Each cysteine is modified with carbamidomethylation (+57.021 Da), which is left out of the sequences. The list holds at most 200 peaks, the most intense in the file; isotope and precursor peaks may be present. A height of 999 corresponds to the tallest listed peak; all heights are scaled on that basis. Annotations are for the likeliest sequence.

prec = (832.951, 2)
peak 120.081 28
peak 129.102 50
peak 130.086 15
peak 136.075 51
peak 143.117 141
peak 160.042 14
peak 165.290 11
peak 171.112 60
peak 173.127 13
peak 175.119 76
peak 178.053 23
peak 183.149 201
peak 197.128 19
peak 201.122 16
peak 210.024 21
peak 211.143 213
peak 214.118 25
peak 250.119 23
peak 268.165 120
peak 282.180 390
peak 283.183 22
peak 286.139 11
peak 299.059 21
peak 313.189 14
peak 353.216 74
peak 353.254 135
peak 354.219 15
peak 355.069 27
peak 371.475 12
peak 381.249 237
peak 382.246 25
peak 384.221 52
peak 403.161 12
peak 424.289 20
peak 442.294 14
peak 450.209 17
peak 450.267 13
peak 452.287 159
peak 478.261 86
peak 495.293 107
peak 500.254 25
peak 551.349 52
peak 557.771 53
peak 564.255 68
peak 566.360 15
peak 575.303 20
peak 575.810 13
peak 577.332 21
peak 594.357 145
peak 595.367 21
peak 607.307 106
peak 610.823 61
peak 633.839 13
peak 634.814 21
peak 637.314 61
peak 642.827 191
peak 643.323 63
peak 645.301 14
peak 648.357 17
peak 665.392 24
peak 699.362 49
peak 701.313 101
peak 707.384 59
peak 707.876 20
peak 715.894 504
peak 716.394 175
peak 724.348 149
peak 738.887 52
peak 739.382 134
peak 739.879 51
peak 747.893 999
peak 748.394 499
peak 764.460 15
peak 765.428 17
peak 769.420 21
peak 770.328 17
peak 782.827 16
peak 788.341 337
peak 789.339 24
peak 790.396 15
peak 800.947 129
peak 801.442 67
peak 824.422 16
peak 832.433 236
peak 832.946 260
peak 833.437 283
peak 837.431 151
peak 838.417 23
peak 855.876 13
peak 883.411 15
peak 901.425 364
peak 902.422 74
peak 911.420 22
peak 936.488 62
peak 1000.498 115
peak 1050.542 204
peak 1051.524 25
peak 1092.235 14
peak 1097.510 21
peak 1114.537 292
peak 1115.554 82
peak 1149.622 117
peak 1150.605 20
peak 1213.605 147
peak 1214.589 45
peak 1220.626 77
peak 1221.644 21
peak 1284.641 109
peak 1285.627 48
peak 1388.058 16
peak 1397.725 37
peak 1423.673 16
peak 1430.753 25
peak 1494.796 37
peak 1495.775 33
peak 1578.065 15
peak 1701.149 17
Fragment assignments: 143.117: a2 | 171.112: b2 | 173.127: internal IS-CO | 175.119: y1 | 183.149: internal PL-CO | 197.128: internal VP | 201.122: internal IS | 211.143: internal PL | 214.118: internal VN | 268.165: b3 | 282.180: internal PLA | 283.183: internal PLA isotope | 353.254: a4 | 381.249: b4 | 384.221: internal AVNV | 424.289: a5 | 450.209: y3 | 452.287: b5 | 495.293: internal PLAVN | 500.254: y4-CH4SO | 551.349: b6 | 557.771: y9++ | 564.255: y4 | 575.303: y10-CH4SO++ | 575.810: y10-CH4SO++ isotope | 594.357: internal PLAVNV | 607.307: y10++ | 610.823: y11-CH4SO++ | 637.314: y5-CH4SO | 642.827: y11++ | 643.323: y11++ isotope | 665.392: b7 | 699.362: y12++ | 701.313: y5 | 715.894: y13-CH4SO++ | 716.394: y13-CH4SO++ isotope | 724.348: y6-CH4SO | 738.887: y13-H2O++ | 739.382: y13-NH3++ | 739.879: y13-NH3++ isotope | 747.893: y13++ | 748.394: y13++ isotope | 764.460: b8 | 770.328: y6-H2O | 788.341: y6 | 789.339: y6 isotope | 800.947: precursor-CH4SO++ | 824.422: precursor-NH3++ | 832.946: precursor++ | 837.431: y7-CH4SO | 883.411: y7-H2O | 901.425: y7 | 902.422: y7 isotope | 1000.498: y8 | 1050.542: y9-CH4SO | 1097.510: y9-NH3 | 1114.537: y9 | 1213.605: y10 | 1284.641: y11 | 1397.725: y12 | 1494.796: y13
Hits:
- AVPLAVNVISHNM[Oxidation]QR, very high, 99%
Mods: oxidation on M13 | Chemical formula: C71H121N23O21S | Intensity explained: 79% | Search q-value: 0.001 | From protein: Actin-related protein 3 (arpC, P42528) | Protein's organism: Dictyostelium discoideum | Measured neutral mass: 1663.887 Da

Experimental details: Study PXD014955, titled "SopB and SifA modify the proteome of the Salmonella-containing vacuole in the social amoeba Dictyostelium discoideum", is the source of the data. The study covers Dictyostelium discoideum and Salmonella enterica subsp. enterica serovar Typhimurium str. 14028S. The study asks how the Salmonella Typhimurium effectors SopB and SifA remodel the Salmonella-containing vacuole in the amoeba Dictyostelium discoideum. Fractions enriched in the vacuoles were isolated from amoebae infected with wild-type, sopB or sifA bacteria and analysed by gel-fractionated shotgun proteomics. Recorded for this sample: fraction: gel slice 6. The digesting enzyme was trypsin. The mass spectrometer used was Q Exactive, with HCD as the fragmentation method.